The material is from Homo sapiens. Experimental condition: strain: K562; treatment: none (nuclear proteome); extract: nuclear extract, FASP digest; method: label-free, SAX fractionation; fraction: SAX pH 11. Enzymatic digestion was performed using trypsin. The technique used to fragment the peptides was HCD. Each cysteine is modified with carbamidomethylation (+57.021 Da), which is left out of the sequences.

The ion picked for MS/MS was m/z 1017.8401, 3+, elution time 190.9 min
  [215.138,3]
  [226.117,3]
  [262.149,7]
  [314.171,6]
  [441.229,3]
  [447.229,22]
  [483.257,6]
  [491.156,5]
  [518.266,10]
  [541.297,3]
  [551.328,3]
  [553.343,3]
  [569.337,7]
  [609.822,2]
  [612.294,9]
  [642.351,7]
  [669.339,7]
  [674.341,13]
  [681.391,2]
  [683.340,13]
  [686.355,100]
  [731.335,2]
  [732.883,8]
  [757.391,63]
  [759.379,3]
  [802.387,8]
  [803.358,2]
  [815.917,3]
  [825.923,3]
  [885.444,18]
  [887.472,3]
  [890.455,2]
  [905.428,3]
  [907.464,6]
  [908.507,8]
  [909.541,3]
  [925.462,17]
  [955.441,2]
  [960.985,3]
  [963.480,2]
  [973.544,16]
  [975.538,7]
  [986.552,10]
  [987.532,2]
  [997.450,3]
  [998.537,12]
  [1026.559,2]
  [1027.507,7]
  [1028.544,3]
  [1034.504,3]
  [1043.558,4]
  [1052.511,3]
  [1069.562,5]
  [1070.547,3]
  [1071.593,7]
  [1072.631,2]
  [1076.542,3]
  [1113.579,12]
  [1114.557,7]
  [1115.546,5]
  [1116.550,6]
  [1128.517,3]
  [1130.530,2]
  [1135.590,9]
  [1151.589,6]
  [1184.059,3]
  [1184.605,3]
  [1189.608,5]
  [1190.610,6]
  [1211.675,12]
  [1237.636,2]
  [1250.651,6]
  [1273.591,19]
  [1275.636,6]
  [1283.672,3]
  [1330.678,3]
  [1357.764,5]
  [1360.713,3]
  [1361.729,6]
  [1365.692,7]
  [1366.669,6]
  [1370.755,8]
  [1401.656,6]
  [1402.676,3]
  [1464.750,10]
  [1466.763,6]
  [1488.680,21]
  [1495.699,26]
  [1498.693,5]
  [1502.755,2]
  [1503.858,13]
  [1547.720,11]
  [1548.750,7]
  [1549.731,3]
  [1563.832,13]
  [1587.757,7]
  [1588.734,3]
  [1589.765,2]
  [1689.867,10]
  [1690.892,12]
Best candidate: LAEPQKEEPITEVVSQCDLQAPAAGQSR
Probability correct: 0.99
Alternatives: none
Modified residues: only the fixed ones; Elemental formula: C128H211N37O47S; Calculated monoisotopic mass: 3050.4979 Da; Error: +0.2 ppm; Share of listed intensity explained: 57%; Protein match: Retroelement silencing factor 1 (RESF1, Q9HCM1); Location: 1131-1158; Species: Homo sapiens; Neutral mass: 3050.498 Da; Residues whose order the peaks leave open: L1-E3, P4-E8, P9-I10, T11-E12, P22-A23, G25-Q26, S27-R28
Annotated peaks: 215.138 internal IT | 226.117 internal PQ | 262.149 y2 | 314.171 b3 | 441.229 internal EPIT | 447.229 y4 | 483.257 internal EPQK | 491.156 internal SQCD | 518.266 y5 | 609.822 b11-H2O++ | 612.294 internal PQKEE | 669.339 y7-NH3 | 674.341 b12-H2O++ | 683.340 b12++ | 686.355 y7 | 732.883 b13++ | 757.391 y8 | 825.923 b15++ | 885.444 y9 | 907.464 b8-H2O | 925.462 b8 | 960.985 b17-H2O++ | 998.537 y10 | 1027.507 b18++ | 1113.579 y11 | 1135.590 b10 | 1184.059 y22-H2O++ | 1273.591 y12 | 1365.692 b12 | 1401.656 y13 | 1464.750 b13 | 1488.680 y14 | 1563.832 b14 | 1587.757 y15